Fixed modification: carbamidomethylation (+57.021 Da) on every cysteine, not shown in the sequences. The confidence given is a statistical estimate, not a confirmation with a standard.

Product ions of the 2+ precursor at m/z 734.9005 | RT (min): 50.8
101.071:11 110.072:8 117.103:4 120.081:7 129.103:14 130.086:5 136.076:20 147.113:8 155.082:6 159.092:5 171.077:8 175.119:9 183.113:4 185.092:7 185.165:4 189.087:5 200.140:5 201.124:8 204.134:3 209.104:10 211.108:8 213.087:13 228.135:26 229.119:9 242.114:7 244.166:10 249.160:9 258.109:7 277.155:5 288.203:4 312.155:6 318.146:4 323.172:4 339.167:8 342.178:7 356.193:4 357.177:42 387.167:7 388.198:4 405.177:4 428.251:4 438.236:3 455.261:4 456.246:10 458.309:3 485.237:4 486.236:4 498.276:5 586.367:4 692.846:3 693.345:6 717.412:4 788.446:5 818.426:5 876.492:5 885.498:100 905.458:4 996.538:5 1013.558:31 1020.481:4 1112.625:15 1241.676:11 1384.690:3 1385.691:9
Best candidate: VQQ[Deamidated]VQPAMQAVIR - almost certain
Theoretical neutral mass: 1467.7868 Da | Protein match: Protein Niban 2 (NIBAN2, Q96TA1) | Residues: 294-306
Peak labels: 175.12 is y1 | 288.20 is y2 | 458.31 is y4 | 586.37 is y5 | 717.41 is y6 | 788.45 is y7 | 885.50 is y8 | 1013.56 is y9 | 1112.63 is y10 | 1241.68 is y11 | 228.14 is b2 | 357.18 is b3 | 456.25 is b4 | 996.54 is y9-NH3 | 211.11 is b2-NH3 | 339.17 is b3-H2O | 438.24 is b4-H2O | 200.14 is a2 | 428.25 is a4 | 201.12 is internal Q[Deamidated]V-CO | 229.12 is internal Q[Deamidated]V | 258.11 is internal QQ[Deamidated] | 485.24 is internal QQ[Deamidated]VQ | 101.07 is imm. Q

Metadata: Source organism: Homo sapiens. Sample conditions: material: bladder tissue; method: LC-MS/MS, Q Exactive HF. Digestion was done with trypsin. Fragmentation type: HCD.